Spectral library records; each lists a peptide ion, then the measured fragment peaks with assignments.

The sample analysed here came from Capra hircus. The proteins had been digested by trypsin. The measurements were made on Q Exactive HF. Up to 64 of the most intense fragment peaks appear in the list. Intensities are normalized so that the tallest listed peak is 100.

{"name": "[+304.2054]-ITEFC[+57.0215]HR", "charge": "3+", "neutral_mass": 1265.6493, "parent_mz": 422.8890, "ions": {"153.108": 100,"175.119": [33, "y1"],"110.071": [32, "imm(H)"],"619.277": [23, "y4"],"472.207": [19, "y3"],"418.293": [18, "b1"],"102.055": [17, "imm(E)"],"305.209": 13,"147.109": 12,"312.178": [12, "y2"],"127.087": 11,"145.101": 10,"748.319": [9, "y5"],"201.181": 9,"295.151": [8, "y2-17"],"501.330": [8, "b2-18"],"592.275": 8,"298.095": 7,"463.279": 7,"203.102": 7,"141.103": 6,"171.076": 6,"390.298": [6, "a1"],"455.183": [6, "y3-17"],"849.365": [6, "y6"],"252.145": 6,"139.086": 6,"445.269": 6,"388.241": 6,"133.043": [5, "imm(C(cam))"],"203.184": 5,"219.192": 5,"143.108": 5,"141.093": 5,"602.250": [4, "y4-17"],"304.224": 4,"730.308": [4, "y5-18"],"155.081": 4,"508.336": 4,"158.093": [3, "y1-17"],"747.400": 3,"152.607": 3,"140.071": 3,"579.376": 3,"112.087": [3, "imm(R-17)"],"205.191": 3,"156.593": [3, "y2^2"],"165.118": 3,"149.116": 3,"221.194": 3,"231.096": 3,"281.071": 3,"163.112": 3,"159.104": 3,"451.314": 3,"389.251": 3,"138.610": 3,"227.413": 3,"519.340": [3, "b2"],"165.103": 3,"156.077": 3,"227.442": 2,"236.608": [2, "y3^2"],"387.274": 2}}
Certainty: almost certain, 99%

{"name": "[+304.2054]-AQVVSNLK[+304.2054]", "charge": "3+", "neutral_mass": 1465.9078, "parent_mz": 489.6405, "ions": {"504.304": [100, "b2"],"376.245": [50, "b1"],"603.373": [47, "b3"],"451.314": [41, "y1"],"362.229": 27,"153.108": 22,"201.182": 22,"462.292": 16,"219.192": 16,"101.071": [15, "imm(Q)"],"203.183": 14,"575.375": [14, "a3"],"305.209": [14, "tag ion"],"147.109": 13,"379.256": 12,"252.656": 12,"361.229": 11,"205.190": 10,"221.194": 10,"476.308": [10, "a2"],"145.101": 10,"564.400": [10, "y2"],"110.071": 9,"765.476": [9, "y4"],"461.291": 9,"141.091": 8,"223.201": 8,"202.082": [7, "int SN"],"508.334": 7,"393.271": 7,"535.303": 7,"175.119": 6,"149.116": 6,"143.104": 5,"418.293": 5,"748.446": [5, "y4-17"],"702.439": [5, "b4"],"139.086": 5,"534.810": 5,"503.300": 5,"200.139": 5,"678.445": [4, "y3"],"141.103": 4,"771.465": [4, "b5-18"],"127.087": 4,"188.627": 4,"183.113": 4,"661.407": [3, "y3-17"],"197.139": 3,"304.223": 3,"159.104": 3,"163.111": 3,"238.659": 3,"129.102": 3,"215.121": 3,"348.248": [3, "a1"],"157.097": 3,"530.276": 3,"514.320": 3,"621.424": 3,"574.381": 3,"903.520": [3, "b6"],"270.145": 2,"532.333": 2}}
Certainty: almost certain, 99%

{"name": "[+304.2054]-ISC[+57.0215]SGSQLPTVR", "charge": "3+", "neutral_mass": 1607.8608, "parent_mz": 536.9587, "ions": {"472.287": [100, "y4"],"418.292": [65, "b1"],"175.119": [32, "y1"],"153.107": 30,"305.207": 30,"133.043": [27, "imm(C(cam))"],"585.372": [27, "y5"],"487.313": [21, "b2-18"],"505.324": [21, "b2"],"455.262": [21, "y4-17"],"101.071": [20, "imm(Q)"],"236.648": [18, "y4^2"],"375.234": [16, "y3"],"147.109": 16,"105.066": 16,"145.100": 13,"713.432": [13, "y6"],"201.181": 11,"944.516": [11, "y9"],"857.483": [11, "y8"],"800.463": [11, "y7"],"219.192": 11,"574.346": 10,"141.091": 10,"472.766": [10, "y9^2"],"390.297": 9,"203.183": 9,"665.357": [9, "b3"],"454.275": [8, "y4-18"],"181.097": [8, "int PT-18"],"809.409": [8, "b5"],"216.097": [8, "int SQ"],"322.187": 8,"102.055": 8,"209.649": 8,"221.194": 7,"547.308": 7,"127.087": 7,"257.161": [7, "y2-17"],"199.108": [7, "int PT"],"158.092": [7, "y1-17"],"696.406": [7, "y6-17"],"878.434": [7, "b6-18"],"145.061": [7, "int SG"],"143.101": 7,"226.082": 7,"253.165": 6,"110.071": 6,"752.390": [6, "b4"],"444.256": 6,"136.075": 6,"248.071": [6, "int SC[+57.0215]"],"171.114": [6, "int PT-28"],"214.155": 5,"1024.506": [5, "b7"],"274.190": [5, "y2"],"201.123": [5, "int TV"],"129.066": 5,"278.671": 5,"159.106": 5,"508.308": 5,"163.111": 5,"280.166": 5,"149.117": 5}}
Certainty: almost certain, 99%

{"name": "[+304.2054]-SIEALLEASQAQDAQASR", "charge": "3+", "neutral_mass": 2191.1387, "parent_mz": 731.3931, "ions": {"705.405": [100, "b4"],"818.489": [96, "b5"],"634.368": [49, "b3"],"532.282": [38, "y5"],"846.406": [38, "y8"],"775.366": [31, "y7"],"255.086": 24,"102.055": [23, "imm(E)"],"647.306": [20, "y6"],"931.583": [19, "b6"],"243.135": [18, "int IE"],"175.120": [18, "y1"],"353.207": 18,"505.324": [16, "b2"],"404.277": 16,"392.242": [16, "b1"],"147.109": 15,"101.071": [14, "imm(Q)"],"227.426": 13,"317.687": 13,"618.390": 13,"374.232": 12,"221.195": 11,"201.182": 11,"974.466": [11, "y9"],"333.188": [10, "y3"],"203.183": 10,"1061.488": [10, "y10"],"1132.558": 10,"533.292": 9,"262.151": [9, "y2"],"1261.583": [9, "y12"],"219.193": 9,"517.356": 9,"790.498": [9, "a5"],"1060.622": [9, "b7"],"418.292": 9,"145.100": 9,"183.077": [8, "int EA-18"],"305.208": 8,"315.131": [8, "int AQD"],"461.241": [8, "y4"],"758.351": [8, "y7-17"],"1133.538": 8,"216.099": [8, "int SQ"],"451.313": 8,"201.088": [8, "int EA"],"600.405": 7,"136.076": 7,"409.751": 7,"200.104": 7,"158.093": [7, "y1-17"],"444.226": [7, "y4-17"],"975.456": 6,"958.441": 6,"829.377": [6, "y8-17"],"155.082": 6,"227.174": [6, "int LL"],"677.405": 6,"957.449": [6, "y9-17"],"141.103": 5,"748.443": 5,"141.092": 5,"547.346": 5}}
Certainty: highly likely, 90%

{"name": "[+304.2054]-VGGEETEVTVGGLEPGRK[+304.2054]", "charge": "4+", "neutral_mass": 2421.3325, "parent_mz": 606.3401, "ions": {"559.333": [100, "y8^2"],"404.278": [57, "b1"],"102.055": [57, "imm(E)"],"173.128": [43, "int VT-28"],"647.362": [40, "b4"],"608.868": [39, "y9^2"],"659.391": [38, "y10^2"],"1006.494": [38, "b7"],"776.405": [37, "b5"],"381.248": [36, "y4^2"],"201.182": 28,"761.488": [25, "y4"],"859.442": [25, "b6-18"],"219.193": 22,"305.208": 21,"147.108": 20,"530.821": [20, "y7^2"],"201.123": [20, "int VT"],"203.183": 19,"518.320": [19, "b3"],"877.451": [19, "b6"],"461.300": [17, "b2"],"1117.659": [17, "y8"],"451.315": [16, "y1"],"744.460": [16, "y4-17"],"221.194": 15,"231.097": [14, "int ET"],"183.113": [14, "int VT-18"],"213.087": [13, "int ET-18"],"813.455": 13,"145.101": 11,"619.371": [11, "a4"],"141.093": 10,"430.226": 10,"372.735": [10, "y4-17^2"],"685.363": 10,"1013.567": 9,"110.071": 9,"494.746": 8,"205.191": 8,"312.158": 8,"988.489": [7, "b7-18"],"203.103": [7, "int ET-28"],"978.507": 7,"139.087": 7,"141.103": 7,"195.077": 7,"1188.605": [7, "b9-18"],"329.191": 7,"709.428": [7, "y11^2 iso1"],"130.050": 7,"548.364": 7,"445.770": [6, "y5^2"],"159.104": 6,"157.097": [6, "int VG"],"244.094": 6,"748.415": [6, "a5"],"890.527": [6, "y5"],"228.135": [6, "int GGL"],"223.201": 6,"149.117": 6,"708.922": [6, "y11^2"],"885.484": 5,"163.111": 5}}
Certainty: almost certain, 99%

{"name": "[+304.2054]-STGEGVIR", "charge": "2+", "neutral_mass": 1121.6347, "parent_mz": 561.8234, "ions": {"818.437": 100,"175.119": [67, "y1"],"736.374": [37, "b5"],"444.292": [36, "y4"],"976.534": 31,"201.183": 27,"980.541": 24,"271.177": [20, "y2-17"],"203.184": 20,"630.357": [19, "y6"],"731.404": [19, "y7"],"835.442": [17, "b6"],"982.551": 16,"392.241": [13, "b1"],"807.446": [13, "a6"],"163.098": 12,"158.093": [12, "y1-17"],"219.193": 12,"147.109": 11,"159.104": 11,"800.423": 10,"374.231": 10,"974.530": 10,"679.353": [10, "b4"],"962.525": 9,"958.522": 9,"205.190": 9,"163.111": 9,"552.818": [9, "p-18^2"],"141.091": 9,"156.113": 8,"904.455": 8,"145.100": 7,"244.094": [7, "int GEG"],"110.071": 7,"902.458": 7,"964.532": 6,"112.087": [6, "imm(R-17)"],"550.309": [6, "b3"],"774.408": 6,"305.213": [5, "tag ion"],"221.195": 5,"288.203": [5, "y2"],"157.095": 5,"315.167": 5,"165.118": 4,"573.334": [4, "y5"],"187.072": 4,"651.357": [4, "a4"],"223.200": 4,"956.511": 4,"493.287": [4, "b2"],"362.229": 4,"503.249": 4,"143.108": 4,"139.087": 4,"801.414": 4,"718.357": [4, "b5-18"],"149.117": 3,"343.161": [3, "int GEGV"],"948.524": [3, "b7"],"444.213": 3,"102.055": [3, "imm(E)"],"475.279": [3, "b2-18"]}}
Certainty: almost certain, 99%